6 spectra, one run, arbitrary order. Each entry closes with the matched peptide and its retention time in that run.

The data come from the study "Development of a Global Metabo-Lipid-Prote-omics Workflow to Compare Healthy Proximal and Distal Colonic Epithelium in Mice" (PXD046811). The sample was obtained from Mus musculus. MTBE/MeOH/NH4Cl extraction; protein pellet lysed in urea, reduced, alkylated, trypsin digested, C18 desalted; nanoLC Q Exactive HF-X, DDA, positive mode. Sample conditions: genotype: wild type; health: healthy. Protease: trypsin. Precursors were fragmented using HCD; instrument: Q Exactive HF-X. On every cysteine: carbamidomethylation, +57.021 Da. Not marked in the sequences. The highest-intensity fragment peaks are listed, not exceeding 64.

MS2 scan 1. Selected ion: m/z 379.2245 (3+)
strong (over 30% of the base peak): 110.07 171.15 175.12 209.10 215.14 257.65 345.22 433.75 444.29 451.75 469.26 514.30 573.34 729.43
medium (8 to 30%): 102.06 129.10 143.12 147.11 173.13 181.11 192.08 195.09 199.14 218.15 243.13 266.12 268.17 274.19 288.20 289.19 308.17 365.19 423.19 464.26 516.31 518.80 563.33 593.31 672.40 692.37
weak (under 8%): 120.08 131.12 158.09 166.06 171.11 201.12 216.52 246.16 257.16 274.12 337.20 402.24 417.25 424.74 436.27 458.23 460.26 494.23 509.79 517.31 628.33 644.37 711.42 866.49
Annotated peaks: 175.12: y1 | 274.19: y2 | 345.22: y3 | 444.29: y4 | 573.34: y5 | 672.40: y6 | 729.43: y7 | 866.49: y8 | 433.75: y8++ | 469.26: y9++ | 518.80: y10++ | 199.14: b2 | 464.26: b5 | 563.33: b6 | 692.37: b7 | 158.09: y1-NH3 | 257.16: y2-NH3 | 711.42: y7-H2O | 424.74: y8-H2O++ | 460.26: y9-H2O++ | 509.79: y10-H2O++ | 171.15: a2 | 436.27: a5 | 143.12: int VA-CO | 171.11: int VA | 181.11: int AH-CO | 195.09: int HG | 209.10: int AH | 266.12: int AHG | 308.17: int VAH | 365.19: int VAHG | 102.06: immonium E | 110.07: immonium H
Likeliest peptide: VVAHGVEVAVR, 99%
tR = 43.7 min

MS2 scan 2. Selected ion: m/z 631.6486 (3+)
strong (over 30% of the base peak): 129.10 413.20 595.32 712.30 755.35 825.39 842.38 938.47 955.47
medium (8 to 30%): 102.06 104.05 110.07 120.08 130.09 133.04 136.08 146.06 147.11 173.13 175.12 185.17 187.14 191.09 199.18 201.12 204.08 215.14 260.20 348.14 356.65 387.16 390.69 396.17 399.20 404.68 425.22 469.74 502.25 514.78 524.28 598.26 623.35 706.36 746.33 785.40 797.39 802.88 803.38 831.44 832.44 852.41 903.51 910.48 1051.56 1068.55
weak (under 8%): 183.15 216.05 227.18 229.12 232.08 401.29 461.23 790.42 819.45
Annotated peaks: 175.12: y1 | 425.22: y3 | 524.28: y4 | 595.32: y5 | 755.35: y6 | 842.38: y7 | 955.47: y8 | 1068.55: y9 | 598.26: b5 | 712.30: b6 | 356.65: b6++ | 825.39: b7 | 413.20: b7++ | 938.47: b8 | 469.74: b8++ | 1051.56: b9 | 348.14: b6-NH3++ | 404.68: b7-NH3++ | 461.23: b8-NH3++ | 797.39: a7 | 910.48: a8 | 173.13: int IS-CO | 199.18: int LL-CO | 201.12: int IS | 204.08: int CA-CO | 227.18: int LL | 232.08: int CA | 133.04: immonium C(cam) | 136.08: immonium Y
Likeliest peptide: DRDPNNLLISCAVSYR, 99%
tR = 77.7 min

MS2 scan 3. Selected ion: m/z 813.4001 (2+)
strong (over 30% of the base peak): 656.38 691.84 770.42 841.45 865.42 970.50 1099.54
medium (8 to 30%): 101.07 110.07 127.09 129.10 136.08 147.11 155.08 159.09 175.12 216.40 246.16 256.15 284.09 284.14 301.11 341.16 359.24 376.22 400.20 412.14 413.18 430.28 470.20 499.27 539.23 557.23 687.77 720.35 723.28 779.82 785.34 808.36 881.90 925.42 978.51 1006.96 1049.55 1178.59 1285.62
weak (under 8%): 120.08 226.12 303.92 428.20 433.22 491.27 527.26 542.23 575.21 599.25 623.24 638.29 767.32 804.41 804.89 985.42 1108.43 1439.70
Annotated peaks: 175.12: y1 | 246.16: y2 | 359.24: y3 | 430.28: y4 | 656.38: y6 | 770.42: y7 | 841.45: y8 | 970.50: y9 | 1099.54: y10 | 1285.62: y11 | 691.84: y12++ | 1439.70: y13 | 720.35: y13++ | 527.26: b5 | 226.12: b3-H2O | 638.29: b6-H2O | 499.27: a5 | 804.89: precursor-NH3++ | 127.09: int GP-CO | 155.08: int GP | 256.15: int PW-CO | 284.14: int PW | 413.18: int PWE | 428.20: int SGPW | 470.20: int GPWE | 542.23: int PWEE | 159.09: immonium W
Likeliest peptide: VSGPWEEANPEALAR, 99%
Likely also present: QGDQYSCMVGHEALPMNFTQK, 3+, precursor 814.36. Ions: 147.11: y1 | 301.11: b3 | 376.22: y3 | 865.42: y7 | 978.51: y8 | 1049.55: y9 | 1178.59: y10
tR = 79.0 min

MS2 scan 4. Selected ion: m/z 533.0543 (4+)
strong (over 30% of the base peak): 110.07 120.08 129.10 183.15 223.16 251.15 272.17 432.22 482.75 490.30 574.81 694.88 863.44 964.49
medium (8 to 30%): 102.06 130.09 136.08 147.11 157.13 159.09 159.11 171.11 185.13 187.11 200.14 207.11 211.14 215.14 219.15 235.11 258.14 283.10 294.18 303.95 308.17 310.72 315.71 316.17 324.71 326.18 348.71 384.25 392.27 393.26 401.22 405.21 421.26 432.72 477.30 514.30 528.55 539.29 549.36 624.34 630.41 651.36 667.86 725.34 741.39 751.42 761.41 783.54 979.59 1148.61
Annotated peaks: 272.17: y2 | 401.22: y3 | 514.30: y4 | 651.36: y5 | 326.18: y5++ | 863.44: y7 | 432.22: y7++ | 964.49: y8 | 482.75: y8++ | 539.29: y9++ | 1148.61: y10 | 574.81: y10++ | 624.34: y11++ | 667.86: y12++ | 741.39: y13++ | 251.15: b2 | 308.17: b3 | 421.26: b4 | 549.36: b5 | 324.71: b6++ | 630.41: b6-H2O | 315.71: b6-H2O++ | 223.16: a2 | 393.26: a4 | 528.55: precursor-H2O++++ | 157.13: int AI-CO | 159.11: int SV-CO | 171.11: int LG | 185.13: int AI | 187.11: int SV | 207.11: int FS-CO | 215.14: int IT | 235.11: int FS | 258.14: int SVA | 102.06: immonium E | 110.07: immonium H | 120.08: immonium F
Likeliest peptide: HLGIKVFSVAITPDHLEPR, 99%
tR = 84.1 min

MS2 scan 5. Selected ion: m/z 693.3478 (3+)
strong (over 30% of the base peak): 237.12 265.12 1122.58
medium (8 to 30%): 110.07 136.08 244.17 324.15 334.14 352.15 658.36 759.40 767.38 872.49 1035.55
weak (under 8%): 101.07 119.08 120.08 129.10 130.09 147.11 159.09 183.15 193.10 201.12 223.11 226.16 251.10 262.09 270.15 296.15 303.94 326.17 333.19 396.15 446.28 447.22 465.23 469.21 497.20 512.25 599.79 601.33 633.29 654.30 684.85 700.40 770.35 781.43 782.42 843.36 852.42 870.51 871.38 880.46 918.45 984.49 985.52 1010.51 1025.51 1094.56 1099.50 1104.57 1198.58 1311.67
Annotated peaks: 147.11: y1 | 244.17: y2 | 633.29: y5 | 770.35: y6 | 984.49: y8 | 1099.50: y9 | 1198.58: y10 | 599.79: y10++ | 1311.67: y11 | 324.15: b2 | 654.30: b6 | 767.38: b7 | 880.46: b8 | 1094.56: b10 | 852.42: b15++ | 129.10: y1-H2O | 130.09: y1-NH3 | 226.16: y2-H2O | 296.15: a2 | 396.15: int HEE | 497.20: int THEE | 110.07: immonium H | 159.09: immonium W
Likeliest peptide: HWGSSVLLVDLTHEEMPK, 90%
Likely also present: TYSYLTPDLWK, 2+, precursor 693.85. Ions: 265.12: b2 | 333.19: y2 | 352.15: b3 | 446.28: y3 | 658.36: y5 | 759.40: y6 | 872.49: y7 | 1035.55: y8 | 1122.58: y9
tR = 92.7 min

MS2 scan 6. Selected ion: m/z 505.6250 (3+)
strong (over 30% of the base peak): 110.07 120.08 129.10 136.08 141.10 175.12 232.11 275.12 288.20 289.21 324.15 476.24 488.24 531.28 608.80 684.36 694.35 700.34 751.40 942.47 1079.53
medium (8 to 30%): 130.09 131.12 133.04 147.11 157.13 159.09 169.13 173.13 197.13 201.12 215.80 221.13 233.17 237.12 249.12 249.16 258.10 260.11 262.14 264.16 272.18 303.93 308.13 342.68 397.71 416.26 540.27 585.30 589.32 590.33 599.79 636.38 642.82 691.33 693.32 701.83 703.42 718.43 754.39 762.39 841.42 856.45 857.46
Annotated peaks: 147.11: y1 | 262.14: y2 | 488.24: y4 | 684.36: y6 | 342.68: y6++ | 590.33: b5 | 718.43: b6 | 416.26: b7++ | 129.10: y1-H2O | 130.09: y1-NH3 | 136.08: immonium Y
Likeliest peptide: KYNALKIPVPEDK, 99%
tR = 58.4 min